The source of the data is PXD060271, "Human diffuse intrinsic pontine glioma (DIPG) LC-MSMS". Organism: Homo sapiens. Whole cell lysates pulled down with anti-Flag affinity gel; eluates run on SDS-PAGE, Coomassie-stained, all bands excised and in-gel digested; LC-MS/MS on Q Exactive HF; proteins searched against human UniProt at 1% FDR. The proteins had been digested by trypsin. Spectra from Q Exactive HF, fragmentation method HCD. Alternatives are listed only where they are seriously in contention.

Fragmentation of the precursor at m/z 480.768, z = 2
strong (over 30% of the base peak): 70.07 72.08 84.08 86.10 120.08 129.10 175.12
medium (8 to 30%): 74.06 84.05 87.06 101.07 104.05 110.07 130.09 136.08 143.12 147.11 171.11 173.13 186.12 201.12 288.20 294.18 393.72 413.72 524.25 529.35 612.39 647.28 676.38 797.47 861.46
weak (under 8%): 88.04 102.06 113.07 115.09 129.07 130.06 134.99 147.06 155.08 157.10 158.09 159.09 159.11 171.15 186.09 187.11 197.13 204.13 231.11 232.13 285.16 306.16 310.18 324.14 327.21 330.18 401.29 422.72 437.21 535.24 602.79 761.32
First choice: VGQM[Oxidation]QILR
Confidence: near certain, 99%
Modifications: oxidation on M4
Calculated mass: 959.5222 Da
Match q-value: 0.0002
Stretches of unproven order: none
Fragment ions:
y(1)	175.12
y(2)	288.20
y(3)	401.29
y(4)	529.35
y(5)	676.38
y(7)	861.46
b(2)	157.10
b(3)	285.16
y(1)-NH3	158.09
y(5)-CH4SO	612.39
y(5)-NH3^2+	330.18
y(7)-CH4SO	797.47
y(7)-NH3^2+	422.72
a(2)	129.10
immonium V	72.08
immonium Q-NH3	84.05
immonium L/I	86.10
immonium Q	101.07
immonium M	104.05